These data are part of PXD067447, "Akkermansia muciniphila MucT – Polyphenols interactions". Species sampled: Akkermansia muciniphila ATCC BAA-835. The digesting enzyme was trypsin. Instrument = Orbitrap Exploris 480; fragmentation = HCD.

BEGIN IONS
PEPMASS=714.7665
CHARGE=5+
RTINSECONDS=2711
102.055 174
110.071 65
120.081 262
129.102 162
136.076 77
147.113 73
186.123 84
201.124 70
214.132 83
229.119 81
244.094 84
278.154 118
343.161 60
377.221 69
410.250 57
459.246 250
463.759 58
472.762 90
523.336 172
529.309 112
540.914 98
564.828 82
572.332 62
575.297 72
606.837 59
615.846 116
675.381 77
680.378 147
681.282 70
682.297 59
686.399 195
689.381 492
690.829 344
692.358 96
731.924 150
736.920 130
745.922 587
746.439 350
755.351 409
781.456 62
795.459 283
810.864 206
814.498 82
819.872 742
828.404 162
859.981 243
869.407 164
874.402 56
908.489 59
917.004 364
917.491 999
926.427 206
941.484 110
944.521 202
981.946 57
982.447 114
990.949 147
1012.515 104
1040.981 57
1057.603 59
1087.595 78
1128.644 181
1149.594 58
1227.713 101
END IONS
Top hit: GRPVIYKLTDSFLVENVEEGCAHAIHNAEVMK
Chance of being right: 0.50
Competing matches: GRPVIYKLTDSFLVENVEEGCAHALHNAEVMK - 0.50
Leucine and isoleucine cannot be told apart here.
Peak labels for the leading candidate:
m/z 819.872: y15++
m/z 745.922: b13++
m/z 689.381: b12++
m/z 755.351: y14++
m/z 917.004: b16++
m/z 690.829: y13++
m/z 795.459: b14++
m/z 120.081: immonium F
m/z 459.246: int(HAIH)
m/z 859.981: b15++
m/z 810.864: y15-H2O++
m/z 926.427: y17++
m/z 686.399: b6
m/z 102.055: immonium E
m/z 523.336: b5
m/z 869.407: y16++
m/z 828.404: y7
m/z 129.102: y1-H2O
m/z 990.949: y18++
m/z 680.378: b12-H2O++
m/z 736.920: b13-H2O++
m/z 278.154: y2
m/z 615.846: b11++
m/z 982.447: y18-NH3++
m/z 941.484: y8
m/z 1012.515: y9
m/z 244.094: int(EN)
m/z 214.132: b2
m/z 814.498: b7
m/z 229.119: int(VE)
m/z 136.076: immonium Y
m/z 147.113: y1
m/z 575.297: y10++
m/z 201.124: int(VE-CO)
m/z 377.221: y3
m/z 110.071: immonium H
m/z 572.332: b10++
m/z 343.161: int(VEN)
m/z 606.837: b11-H2O++
m/z 908.489: b16-NH3++
m/z 1149.594: y10
m/z 981.946: y18-H2O++
m/z 410.250: b4
Further peaks fit a co-eluting peptide: TRLPLDTFIAVPQEAFGLR, 3+, precursor 715.40. Ions: b8 944.521, b9 1057.603, y10 1087.595, b10 1128.644, b11 1227.713